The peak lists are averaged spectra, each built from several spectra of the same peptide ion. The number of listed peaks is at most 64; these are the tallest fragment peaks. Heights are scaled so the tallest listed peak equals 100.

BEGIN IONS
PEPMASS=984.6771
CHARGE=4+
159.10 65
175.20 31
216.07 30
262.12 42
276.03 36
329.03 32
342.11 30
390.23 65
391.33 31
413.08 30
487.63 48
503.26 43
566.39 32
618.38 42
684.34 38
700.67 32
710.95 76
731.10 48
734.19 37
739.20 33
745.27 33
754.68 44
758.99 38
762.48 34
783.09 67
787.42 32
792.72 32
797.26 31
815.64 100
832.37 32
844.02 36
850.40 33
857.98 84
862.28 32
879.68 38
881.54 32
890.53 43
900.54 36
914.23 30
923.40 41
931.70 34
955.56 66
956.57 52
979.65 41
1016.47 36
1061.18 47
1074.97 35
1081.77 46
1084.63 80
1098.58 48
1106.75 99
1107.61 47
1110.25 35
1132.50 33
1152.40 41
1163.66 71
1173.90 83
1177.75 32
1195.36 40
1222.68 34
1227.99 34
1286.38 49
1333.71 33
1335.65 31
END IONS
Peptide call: LNNM[+15.9949]QQSFQDNM[+15.9949]GALSSQFDNLSTTDNM[+15.9949]HDISQR
Match confidence: 0.99
Competing matches: none
Calculated mass: 3934.6792 Da; Share of listed intensity explained: 17%; Residues whose order the peaks leave open: L1-N3, M4-Q6, F8-D10, N11-L15, S16-S23, T24-D26, N27-H29, S32-Q33
Interpreted peaks:
y1	175.20
b3	342.11
y3	390.23
y4	503.26
y5	618.38
b6	745.27
b7	832.37
y8	1016.47
y19(2+)	1106.75
b10	1222.68
y11	1333.71

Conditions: Sample origin: Zea mays. Fragmentation type: HCD. Fragment masses are of low resolution, good to about 0.5 m/z.